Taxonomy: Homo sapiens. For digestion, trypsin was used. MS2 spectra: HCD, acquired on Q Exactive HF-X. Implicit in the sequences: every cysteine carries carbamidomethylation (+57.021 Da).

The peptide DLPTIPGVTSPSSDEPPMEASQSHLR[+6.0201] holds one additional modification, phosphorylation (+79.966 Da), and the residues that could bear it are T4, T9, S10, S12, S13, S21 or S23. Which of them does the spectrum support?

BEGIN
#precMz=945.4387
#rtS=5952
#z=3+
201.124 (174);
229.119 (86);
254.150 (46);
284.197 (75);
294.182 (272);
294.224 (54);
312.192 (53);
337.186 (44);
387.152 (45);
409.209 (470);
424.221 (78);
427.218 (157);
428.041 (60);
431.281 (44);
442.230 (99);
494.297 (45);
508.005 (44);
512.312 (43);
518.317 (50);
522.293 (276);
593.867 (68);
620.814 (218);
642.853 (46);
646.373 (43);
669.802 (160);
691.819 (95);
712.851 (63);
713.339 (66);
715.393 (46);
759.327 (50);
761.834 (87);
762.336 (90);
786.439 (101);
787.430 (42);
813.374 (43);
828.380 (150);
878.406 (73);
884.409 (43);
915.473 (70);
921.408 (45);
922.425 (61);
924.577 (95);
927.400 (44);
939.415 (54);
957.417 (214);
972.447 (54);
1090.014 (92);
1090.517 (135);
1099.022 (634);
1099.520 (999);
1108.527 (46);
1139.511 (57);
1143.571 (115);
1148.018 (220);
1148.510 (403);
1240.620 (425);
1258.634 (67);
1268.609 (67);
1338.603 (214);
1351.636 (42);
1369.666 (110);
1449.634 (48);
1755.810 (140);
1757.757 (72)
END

The modified residue is S21: DLPTIPGVTSPSSDEPPMEAS[+79.9663]QSHLR[+6.0201]. The signal assigned to y4 at 518.317 and y5 at 646.373 is compatible with S21 and not with S23. S21 fits y11++ at 669.802, y7 at 884.409 and y11 at 1338.603; the alternative, S13, fails to. The fragment evidence, y11++ at 669.802, y7 at 884.409 and y11 at 1338.603, agrees with S21 but not with S12.

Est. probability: 98%
Fragment assignments: a2 201.124, b2 229.119, internal PGV 254.150, internal LPT-H2O 294.182, y2 294.224, internal LPT 312.192, internal PSSD 387.152, b4-H2O 409.209, b4 427.218, y3 431.281, internal PGVTS 442.230, y4 518.317, b5-H2O 522.293, y11-H3PO4++ 620.814, y5 646.373, y11++ 669.802, y6-H3PO4 715.393, y7-H3PO4 786.439, y6 813.374, y16-H3PO4++ 878.406, y7 884.409, y8-H3PO4 915.473, y16++ 927.400, y18-H3PO4++ 972.447, y21-H3PO4++ 1099.022, y21-H3PO4++ isotope 1099.520, y21-NH3++ 1139.511, y10-H3PO4 1143.571, y21++ 1148.018, y21++ isotope 1148.510, y11-H3PO4 1240.620, y11 1338.603, y25-NH3++ 1351.636, y12-H3PO4 1369.666, y12-H2O 1449.634, y16-H3PO4 1755.810